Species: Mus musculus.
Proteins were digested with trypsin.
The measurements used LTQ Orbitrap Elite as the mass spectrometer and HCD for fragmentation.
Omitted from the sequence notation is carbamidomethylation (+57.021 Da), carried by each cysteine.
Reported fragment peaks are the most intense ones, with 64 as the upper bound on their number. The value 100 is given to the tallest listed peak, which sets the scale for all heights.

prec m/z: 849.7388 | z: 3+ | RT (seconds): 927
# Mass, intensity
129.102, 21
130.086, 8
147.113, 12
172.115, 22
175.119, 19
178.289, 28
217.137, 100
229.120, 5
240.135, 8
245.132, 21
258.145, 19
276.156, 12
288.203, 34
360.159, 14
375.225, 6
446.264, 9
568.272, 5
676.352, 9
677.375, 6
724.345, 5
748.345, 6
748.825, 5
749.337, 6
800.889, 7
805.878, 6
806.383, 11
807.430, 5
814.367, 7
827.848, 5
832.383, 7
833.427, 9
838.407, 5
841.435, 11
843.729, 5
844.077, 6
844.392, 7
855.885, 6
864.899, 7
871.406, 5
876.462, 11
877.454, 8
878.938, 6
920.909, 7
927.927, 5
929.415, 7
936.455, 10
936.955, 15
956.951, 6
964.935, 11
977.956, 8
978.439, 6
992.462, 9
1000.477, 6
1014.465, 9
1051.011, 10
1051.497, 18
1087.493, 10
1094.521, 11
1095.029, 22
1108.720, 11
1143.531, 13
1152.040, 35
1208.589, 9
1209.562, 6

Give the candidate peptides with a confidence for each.
MLDSTQDQTRQETHSLTEAVEK 0.99

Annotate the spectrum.
y1-H2O: 129.102
y1-NH3: 130.086
y1: 147.113
a2: 217.137
int(LD): 229.120
b2: 245.132
y2-H2O: 258.145
y2: 276.156
b3: 360.159
y3: 375.225
y4: 446.264
y6: 676.352
b14-NH3 2+: 827.848
p-H2O 3+: 843.729
p-NH3 3+: 844.077
y8: 876.462
y15 2+: 878.938
b16-NH3 2+: 927.927
y16 2+: 936.455
y16 2+ isotope: 936.955
b17-H2O 2+: 977.956
b17-NH3 2+: 978.439
y17 2+: 1000.477
y18 2+: 1051.011
y19 2+: 1094.521
y19 2+ isotope: 1095.029
y20-NH3 2+: 1143.531
y20 2+: 1152.040
y21 2+: 1208.589

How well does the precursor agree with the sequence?
m/z (calc) = 849.7379; error = +1.1 ppm.

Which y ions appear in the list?
y1, y2, y3, y4, y6, y8, y15, y16, y17, y18, y19, y20 and y21.